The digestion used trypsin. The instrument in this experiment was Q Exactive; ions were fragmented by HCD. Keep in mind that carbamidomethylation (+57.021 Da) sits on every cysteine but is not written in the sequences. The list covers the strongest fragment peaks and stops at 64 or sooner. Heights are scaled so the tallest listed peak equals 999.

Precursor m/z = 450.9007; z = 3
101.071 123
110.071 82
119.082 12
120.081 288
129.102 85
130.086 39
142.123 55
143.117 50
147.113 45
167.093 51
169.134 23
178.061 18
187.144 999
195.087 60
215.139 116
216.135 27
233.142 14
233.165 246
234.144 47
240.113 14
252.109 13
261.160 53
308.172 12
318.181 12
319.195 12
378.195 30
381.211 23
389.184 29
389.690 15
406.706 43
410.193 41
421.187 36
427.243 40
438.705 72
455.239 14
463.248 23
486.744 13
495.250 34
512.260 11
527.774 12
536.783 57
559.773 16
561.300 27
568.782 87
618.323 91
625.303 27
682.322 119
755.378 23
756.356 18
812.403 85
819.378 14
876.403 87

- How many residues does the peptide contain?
  Length: 12 residues.

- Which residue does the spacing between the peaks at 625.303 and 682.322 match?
  Delta = 57.019; match: glycine (G) (residue mass 57.021).

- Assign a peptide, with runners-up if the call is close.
  #1 TIFIGHGPM[Oxidation]FSK (very high)

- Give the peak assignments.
  110.071: imm(H); 120.081: imm(F); 129.102: y1-H2O; 130.086: y1-NH3; 147.113: y1; 167.093: internal-GH-CO; 187.144: a2; 195.087: internal-GH; 215.139: b2; 216.135: y2-H2O; 233.165: internal-IF-CO; 234.144: y2; 252.109: internal-GHG; 261.160: internal-IF; 308.172: internal-IGH; 318.181: internal-FIG; 378.195: y7-CH4SO^2+; 381.211: y3; 406.706: y8-CH4SO^2+; 410.193: y7^2+; 438.705: y8^2+; 455.239: internal-FIGH; 463.248: y9-CH4SO^2+; 495.250: y9^2+; 536.783: y10-CH4SO^2+; 559.773: y10-H2O^2+; 561.300: y5-CH4SO; 568.782: y10^2+; 618.323: y6-CH4SO; 625.303: y5; 682.322: y6; 755.378: y7-CH4SO; 812.403: y8-CH4SO; 819.378: y7; 876.403: y8